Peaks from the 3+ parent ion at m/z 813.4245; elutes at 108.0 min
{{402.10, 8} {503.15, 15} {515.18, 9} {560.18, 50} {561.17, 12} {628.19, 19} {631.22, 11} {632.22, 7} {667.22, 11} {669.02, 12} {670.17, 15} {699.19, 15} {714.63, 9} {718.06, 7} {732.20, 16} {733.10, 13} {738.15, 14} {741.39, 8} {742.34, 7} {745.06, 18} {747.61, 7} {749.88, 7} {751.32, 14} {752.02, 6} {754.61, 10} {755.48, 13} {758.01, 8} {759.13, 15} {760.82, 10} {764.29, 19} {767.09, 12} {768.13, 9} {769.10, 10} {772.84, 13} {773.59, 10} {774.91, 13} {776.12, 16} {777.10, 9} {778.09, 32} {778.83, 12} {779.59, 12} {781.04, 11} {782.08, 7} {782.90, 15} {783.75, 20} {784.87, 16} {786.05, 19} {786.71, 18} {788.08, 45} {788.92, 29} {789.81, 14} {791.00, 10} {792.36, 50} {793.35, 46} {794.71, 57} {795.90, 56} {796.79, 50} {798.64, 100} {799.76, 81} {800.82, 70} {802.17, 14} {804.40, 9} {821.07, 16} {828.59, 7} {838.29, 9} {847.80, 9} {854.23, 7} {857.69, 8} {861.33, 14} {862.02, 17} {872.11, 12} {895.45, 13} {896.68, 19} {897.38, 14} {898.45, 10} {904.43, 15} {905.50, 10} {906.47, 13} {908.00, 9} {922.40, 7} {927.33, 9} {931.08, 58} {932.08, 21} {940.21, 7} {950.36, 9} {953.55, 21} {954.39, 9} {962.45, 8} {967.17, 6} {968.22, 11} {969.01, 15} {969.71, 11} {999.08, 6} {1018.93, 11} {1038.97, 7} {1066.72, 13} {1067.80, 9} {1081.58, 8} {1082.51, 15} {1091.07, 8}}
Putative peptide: SAVSGIIADLDTTIMFATAGTLNR, probability 0.99
Modifications: none
Chemical formula: C105H176N28O36S
Mass error: -0.2 ppm
Bond coverage: 8 of 23
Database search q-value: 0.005
Precursor neutral mass: 2437.252 Da
Cleavage: one end was not made by the enzyme
Residues the ladder does not order: S1-V3, S4-I6, I7-I14, F16-A17, T21-R24
Peak identities: [(931.08, "b19-H2O++"), (560.18, "y5"), (745.06, "b15++"), (732.20, "y7"), (503.15, "y4"), (904.43, "b18++"), (561.17, "y5 isotope"), (1018.93, "b21++ or y19++"), (631.22, "y6"), (515.18, "b6"), (950.36, "y9"), (402.10, "b5 or y3"), (1081.58, "y10"), (962.45, "y18++"), (1091.07, "y21++"), (854.23, "b17++"), (940.21, "b19++")]

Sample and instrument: Cleavage enzyme: trypsin. The data were collected using CID fragmentation. Fragments were measured at unit resolution, so match them within 0.5 m/z.